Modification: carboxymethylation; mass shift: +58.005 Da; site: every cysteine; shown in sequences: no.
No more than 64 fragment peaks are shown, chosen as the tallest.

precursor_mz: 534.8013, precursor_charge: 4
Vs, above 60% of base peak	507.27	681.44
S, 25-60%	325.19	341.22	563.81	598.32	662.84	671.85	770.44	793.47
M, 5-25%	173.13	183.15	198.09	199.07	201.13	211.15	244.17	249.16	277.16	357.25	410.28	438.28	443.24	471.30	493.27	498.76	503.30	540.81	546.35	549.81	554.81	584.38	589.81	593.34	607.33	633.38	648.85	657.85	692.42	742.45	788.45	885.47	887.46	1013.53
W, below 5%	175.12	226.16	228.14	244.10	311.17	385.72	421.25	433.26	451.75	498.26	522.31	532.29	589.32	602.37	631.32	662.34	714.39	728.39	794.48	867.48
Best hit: RLYLSHN[+0.9840]QLSEIPLNLPK
Confidence: secure, 99%
Chemical formula: C97H158N26O28
Calculated monoisotopic mass: 2135.1739 Da
Explained intensity: 78%
Protein's organism: Sus scrofa
Order taken from the database: R1-Y3, P17-K18
Identified fragments:
- int. LS-CO, 173.13
- int. IP-CO, 183.15
- int. LS, 201.13
- int. IP, 211.15
- y(2)-H2O, 226.16
- int. LN, 228.14
- int. N[+0.9840]Q, 244.10
- y(2), 244.17
- int. LY-CO, 249.16
- int. LY, 277.16
- int. PLN, 325.19
- y(6)++, 341.22
- y(3), 357.25
- b(6)++, 385.72
- b(3), 433.26
- int. IPLN, 438.28
- b(7)++, 443.24
- y(4), 471.30
- b(8)-H2O++, 498.26
- b(8)-NH3++, 498.76
- b(8)++, 507.27
- b(4), 546.35
- b(9)-H2O++, 554.81
- b(9)++, 563.81
- y(5), 584.38
- b(10)-H2O++, 598.32
- b(10)++, 607.33
- b(5), 633.38
- b(11)-H2O++, 662.84
- b(11)++, 671.85
- y(6), 681.44
- b(12)++, 728.39
- a(6), 742.45
- b(6), 770.44
- b(7), 885.47
- b(8), 1013.53

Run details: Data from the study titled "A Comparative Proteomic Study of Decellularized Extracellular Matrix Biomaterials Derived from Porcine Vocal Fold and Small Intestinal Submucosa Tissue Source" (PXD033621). Species: Sus scrofa. The sample: material: small intestinal submucosa; treatment: decellularized (commercial). Enzymatic digestion was performed using trypsin. These spectra were measured on Orbitrap Fusion.